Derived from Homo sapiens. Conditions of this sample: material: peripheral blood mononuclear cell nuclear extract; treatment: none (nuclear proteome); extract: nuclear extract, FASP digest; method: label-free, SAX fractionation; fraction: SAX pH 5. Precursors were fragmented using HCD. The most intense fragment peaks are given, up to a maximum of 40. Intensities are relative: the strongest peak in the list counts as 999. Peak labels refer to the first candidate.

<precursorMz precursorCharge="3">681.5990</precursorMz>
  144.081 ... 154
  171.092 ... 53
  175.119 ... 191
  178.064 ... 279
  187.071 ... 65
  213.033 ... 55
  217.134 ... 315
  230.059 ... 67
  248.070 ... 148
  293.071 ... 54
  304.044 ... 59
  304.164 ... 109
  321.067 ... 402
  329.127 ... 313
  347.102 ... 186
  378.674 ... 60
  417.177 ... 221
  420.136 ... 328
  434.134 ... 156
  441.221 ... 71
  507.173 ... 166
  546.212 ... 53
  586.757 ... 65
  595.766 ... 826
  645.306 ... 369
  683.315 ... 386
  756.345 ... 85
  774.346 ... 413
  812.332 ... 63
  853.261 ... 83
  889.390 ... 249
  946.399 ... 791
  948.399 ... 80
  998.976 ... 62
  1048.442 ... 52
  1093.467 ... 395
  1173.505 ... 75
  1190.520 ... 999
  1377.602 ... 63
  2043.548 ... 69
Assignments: y1 at 175.12, y2 at 304.16, y3 at 441.22, y5 at 645.31, y6 at 774.35, y7 at 889.39, y8 at 946.40, y9 at 1093.47, y10 at 1190.52, y10++ at 595.77, y14++ at 812.33, b2 at 321.07, b3 at 420.14, b4 at 507.17, b7 at 853.26, y6-H2O at 756.35, y6-H2O++ at 378.67, y10-NH3 at 1173.51, y10-H2O++ at 586.76, a2 at 293.07, internal GE at 187.07, internal SC[+57.0215]-H2O at 230.06, internal SC[+57.0215] at 248.07, internal C[+57.0215]GE at 347.10, internal PFGD at 417.18, internal SC[+57.0215]GE at 434.13
Shortlist:
1) C[+57.0215]C[+57.0215]VSC[+57.0215]GEPFGDEGFHER (0.99)
Mods: carbamidomethylation on C1, carbamidomethylation on C2 and carbamidomethylation on C5
Monoisotopic mass: 2041.7717 Da
Bonds covered: 12 of 16
Measured neutral mass: 2041.775 Da